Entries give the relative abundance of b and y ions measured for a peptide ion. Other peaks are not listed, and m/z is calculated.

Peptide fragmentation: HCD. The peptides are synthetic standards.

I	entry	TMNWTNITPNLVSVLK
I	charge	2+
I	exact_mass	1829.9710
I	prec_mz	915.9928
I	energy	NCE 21
picco 347.138: 19 <b3>
picco 446.297: 17 <y4>
picco 533.218: 11 <b4>
picco 799.949: 26 <y14 2+>
picco 861.392: 23 <b7>
picco 869.545: 40 <y8>
picco 962.440: 16 <b8>
picco 970.593: 100 <y9>
picco 1197.720: 34 <y11>
picco 1298.768: 43 <y12>
//

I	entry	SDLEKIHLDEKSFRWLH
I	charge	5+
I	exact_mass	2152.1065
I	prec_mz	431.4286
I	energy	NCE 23
picco 156.077: 20 <y1>
picco 203.066: 29 <b2>
picco 269.161: 1 <y2>
picco 306.174: 1 <y4 2+>
picco 316.150: 4 <b3>
picco 325.184: 4 <y7 3+>
picco 368.198: 85 <y8 3+>
picco 379.708: 2 <y5 2+>
picco 412.219: 5 <b7 2+>
picco 423.224: 19 <y6 2+>
picco 436.898: 1 <b11 3+>
picco 444.235: 6 <y10 3+>
picco 445.193: 3 <b4>
picco 468.761: 2 <b8 2+>
picco 487.272: 4 <y7 2+>
picco 489.921: 10 <y11 3+>
picco 526.275: 100 <b9 2+>
picco 527.616: 5 <y12 3+>
picco 551.793: 5 <y8 2+>
picco 570.314: 17 <y13 3+>
picco 590.796: 1 <b10 2+>
picco 609.307: 8 <y9 2+>
picco 613.328: 20 <y14 3+>
picco 665.849: 4 <y10 2+>
picco 686.372: 1 <b6>
picco 734.378: 1 <y11 2+>
picco 790.920: 1 <y12 2+>
picco 845.442: 1 <y6>
//

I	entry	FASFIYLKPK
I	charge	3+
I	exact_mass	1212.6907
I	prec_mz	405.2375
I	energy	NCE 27
picco 147.113: 8 <y1>
picco 219.113: 36 <b2>
picco 243.176: 2 <y4 2+>
picco 244.166: 48 <y2>
picco 306.145: 20 <b3>
picco 324.708: 12 <y5 2+>
picco 372.261: 28 <y3>
picco 381.250: 18 <y6 2+>
picco 453.213: 8 <b4>
picco 454.784: 22 <y7 2+>
picco 485.345: 48 <y4>
picco 498.300: 67 <y8 2+>
picco 533.818: 55 <y9 2+>
picco 566.297: 6 <b5>
picco 648.408: 100 <y5>
picco 761.492: 49 <y6>
picco 908.560: 7 <y7>
picco 995.592: 1 <y8>
//

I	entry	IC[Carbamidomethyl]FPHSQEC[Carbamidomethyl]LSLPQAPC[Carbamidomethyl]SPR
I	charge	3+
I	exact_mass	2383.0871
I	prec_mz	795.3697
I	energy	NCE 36
picco 175.119: 17 <y1>
picco 272.172: 3 <y2>
picco 274.122: 13 <b2>
picco 359.204: 3 <y3>
picco 456.721: 12 <y8 2+>
picco 616.287: 38 <y5>
picco 687.324: 29 <y6>
picco 815.383: 10 <y7>
picco 870.393: 4 <b7>
picco 912.436: 100 <y8>
picco 999.435: 11 <b8>
picco 1025.520: 4 <y9>
picco 1112.552: 10 <y10>
picco 1159.466: 4 <b9>
//

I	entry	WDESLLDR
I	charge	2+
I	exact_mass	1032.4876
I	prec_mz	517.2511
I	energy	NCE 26
picco 175.119: 15 <y1>
picco 290.146: 23 <y2>
picco 302.114: 31 <b2>
picco 403.230: 47 <y3>
picco 431.156: 9 <b3>
picco 516.314: 32 <y4>
picco 603.346: 66 <y5>
picco 732.389: 100 <y6>
picco 847.416: 97 <y7>
//

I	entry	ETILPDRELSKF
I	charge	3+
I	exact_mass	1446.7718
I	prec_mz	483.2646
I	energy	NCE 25
picco 166.086: 2 <y1>
picco 231.098: 2 <b2>
picco 294.181: 1 <y2>
picco 344.182: 1 <b3>
picco 381.213: 1 <y3>
picco 390.224: 1 <y6 2+>
picco 447.738: 1 <y7 2+>
picco 457.266: 1 <b4>
picco 494.297: 1 <y4>
picco 496.264: 100 <y8 2+>
picco 552.806: 22 <y9 2+>
picco 554.318: 2 <b5>
picco 609.348: 7 <y10 2+>
picco 623.340: 1 <y5>
picco 641.854: 1 <b11 2+>
picco 659.872: 1 <y11 2+>
picco 779.441: 1 <y6>
picco 894.468: 1 <y7>
picco 991.521: 2 <y8>
//

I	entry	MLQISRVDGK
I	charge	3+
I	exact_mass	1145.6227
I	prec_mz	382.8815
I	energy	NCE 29
picco 147.113: 25 <y1>
picco 204.134: 100 <y2>
picco 245.132: 15 <b2>
picco 319.161: 16 <y3>
picco 331.185: 12 <y6 2+>
picco 373.190: 3 <b3>
picco 387.727: 24 <y7 2+>
picco 451.756: 25 <y8 2+>
picco 508.298: 25 <y9 2+>
picco 661.363: 66 <y6>
picco 774.447: 71 <y7>
picco 902.505: 11 <y8>
//

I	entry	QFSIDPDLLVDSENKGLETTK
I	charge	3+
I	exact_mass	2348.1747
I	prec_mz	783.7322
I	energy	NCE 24
picco 147.113: 2 <y1>
picco 248.160: 1 <y2>
picco 276.134: 12 <b2>
picco 349.208: 3 <y3>
picco 363.166: 4 <b3>
picco 445.751: 1 <y8 2+>
picco 478.251: 1 <y4>
picco 553.788: 3 <y10 2+>
picco 591.277: 2 <b5>
picco 611.302: 2 <y11 2+>
picco 648.356: 3 <y6>
picco 660.836: 4 <y12 2+>
picco 717.378: 5 <y13 2+>
picco 773.920: 5 <y14 2+>
picco 776.451: 1 <y7>
picco 803.357: 1 <b7>
picco 831.433: 2 <y15 2+>
picco 879.960: 100 <y16 2+>
picco 890.494: 1 <y8>
picco 916.441: 1 <b8>
picco 937.473: 83 <y17 2+>
picco 994.015: 14 <y18 2+>
picco 1029.525: 2 <b9>
picco 1037.531: 43 <y19 2+>
picco 1102.042: 1 <b20 2+>
picco 1106.569: 3 <y10>
picco 1111.065: 4 <y20 2+>
picco 1221.596: 4 <y11>
picco 1320.664: 3 <y12>
picco 1433.748: 1 <y13>
//